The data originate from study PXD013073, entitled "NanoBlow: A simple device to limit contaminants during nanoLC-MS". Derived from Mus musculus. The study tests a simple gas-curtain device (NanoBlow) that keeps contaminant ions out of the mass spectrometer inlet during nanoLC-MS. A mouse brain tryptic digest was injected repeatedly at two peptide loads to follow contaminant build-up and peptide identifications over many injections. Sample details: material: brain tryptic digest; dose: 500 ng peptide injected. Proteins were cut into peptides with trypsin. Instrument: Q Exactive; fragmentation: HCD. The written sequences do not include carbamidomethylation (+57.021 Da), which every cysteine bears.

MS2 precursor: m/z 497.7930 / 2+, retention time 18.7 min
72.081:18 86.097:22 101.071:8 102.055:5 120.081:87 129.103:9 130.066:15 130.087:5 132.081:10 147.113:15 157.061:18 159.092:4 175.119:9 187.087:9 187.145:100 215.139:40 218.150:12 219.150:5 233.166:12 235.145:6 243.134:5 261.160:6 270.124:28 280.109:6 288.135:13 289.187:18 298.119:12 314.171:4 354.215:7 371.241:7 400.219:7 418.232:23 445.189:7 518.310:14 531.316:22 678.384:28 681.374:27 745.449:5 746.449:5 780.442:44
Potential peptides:
1. TIVYFPVR (prob. 99%)
Modifications: none | Elemental formula: C49H75N11O11 | Precursor error: +6.7 ppm | Backbone bonds with an ion: 5 of 7 | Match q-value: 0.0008 | Source protein: Glutathione S-transferase P 1 (Gstp1, P19157) | Species: Mus musculus
Peaks accounted for:
y1	175.119
y3	371.241
y4	518.310
y5	681.374
y6	780.442
b2	215.139
y3-NH3	354.215
a2	187.145
immonium V	72.081
immonium L/I	86.097
immonium F	120.081